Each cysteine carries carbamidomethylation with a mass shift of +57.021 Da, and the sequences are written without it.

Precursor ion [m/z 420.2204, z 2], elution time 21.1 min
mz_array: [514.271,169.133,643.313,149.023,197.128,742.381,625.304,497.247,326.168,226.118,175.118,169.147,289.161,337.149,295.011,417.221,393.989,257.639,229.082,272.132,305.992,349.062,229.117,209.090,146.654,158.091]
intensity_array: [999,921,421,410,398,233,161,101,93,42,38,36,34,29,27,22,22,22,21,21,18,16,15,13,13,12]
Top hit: PVEPQNR (99%)
Elemental formula: C35H58N12O12 | Calculated monoisotopic mass: 838.4297 Da | Mass error: -4.1 ppm | Bonds covered: 6 of 6 | From protein: Phosphoserine aminotransferase (PSAT1, Q9Y617) | Protein positions: 292-298 | Residues the ladder does not order: none
Annotated peaks:
m/z 175.118: y1
m/z 289.161: y2
m/z 417.221: y3
m/z 514.271: y4
m/z 257.639: y4++
m/z 643.313: y5
m/z 742.381: y6
m/z 197.128: b2
m/z 326.168: b3
m/z 158.091: y1-NH3
m/z 272.132: y2-NH3
m/z 497.247: y4-NH3
m/z 625.304: y5-H2O
m/z 169.133: a2
m/z 226.118: int(PQ)
m/z 229.117: int(VE)

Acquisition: Sample source (organism): Homo sapiens. The data were collected using HCD fragmentation.